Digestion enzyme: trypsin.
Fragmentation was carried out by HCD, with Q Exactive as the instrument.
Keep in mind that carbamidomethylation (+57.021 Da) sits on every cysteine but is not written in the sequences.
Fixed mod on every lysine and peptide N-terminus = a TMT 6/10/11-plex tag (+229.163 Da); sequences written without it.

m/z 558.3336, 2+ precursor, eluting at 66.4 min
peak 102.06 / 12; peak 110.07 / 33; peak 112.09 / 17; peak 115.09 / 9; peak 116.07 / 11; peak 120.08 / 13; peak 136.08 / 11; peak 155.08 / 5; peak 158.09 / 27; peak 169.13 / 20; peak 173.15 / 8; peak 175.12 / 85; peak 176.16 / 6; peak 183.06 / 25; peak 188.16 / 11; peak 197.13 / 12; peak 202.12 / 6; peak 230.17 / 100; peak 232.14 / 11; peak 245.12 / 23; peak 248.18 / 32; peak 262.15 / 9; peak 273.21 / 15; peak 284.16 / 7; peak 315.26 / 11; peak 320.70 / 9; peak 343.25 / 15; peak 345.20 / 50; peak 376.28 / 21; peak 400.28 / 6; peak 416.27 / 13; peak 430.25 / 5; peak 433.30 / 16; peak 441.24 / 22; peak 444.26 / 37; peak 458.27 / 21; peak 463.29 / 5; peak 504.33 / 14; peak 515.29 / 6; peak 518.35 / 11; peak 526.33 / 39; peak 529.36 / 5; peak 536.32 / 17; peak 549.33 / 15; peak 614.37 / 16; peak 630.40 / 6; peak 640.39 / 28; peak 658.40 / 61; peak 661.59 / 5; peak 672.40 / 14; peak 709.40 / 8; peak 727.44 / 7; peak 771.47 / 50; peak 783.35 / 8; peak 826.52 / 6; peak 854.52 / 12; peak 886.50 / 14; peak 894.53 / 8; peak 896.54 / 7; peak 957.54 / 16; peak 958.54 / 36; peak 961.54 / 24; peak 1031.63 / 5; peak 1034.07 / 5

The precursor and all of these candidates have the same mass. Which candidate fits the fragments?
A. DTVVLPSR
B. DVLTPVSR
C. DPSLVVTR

Candidate B.

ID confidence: 0.98
Peaks accounted for: [(112.09, "immonium R-NH3"), (158.09, "y(1)-NH3"), (169.13, "PV-CO internal"), (175.12, "y(1)"), (197.13, "PV internal"), (230.17, "intact tag"), (245.12, "y(2)-NH3"), (262.15, "y(2)"), (284.16, "PVS internal"), (345.20, "b(1)"), (416.27, "a(2)"), (441.24, "y(4)-NH3"), (444.26, "b(2)"), (458.27, "y(4)"), (529.36, "a(3)"), (549.33, "p-H2O^2"), (630.40, "a(4)"), (640.39, "b(4)-H2O"), (658.40, "b(4)"), (672.40, "y(6)"), (771.47, "y(7)"), (826.52, "a(6)"), (854.52, "b(6)")]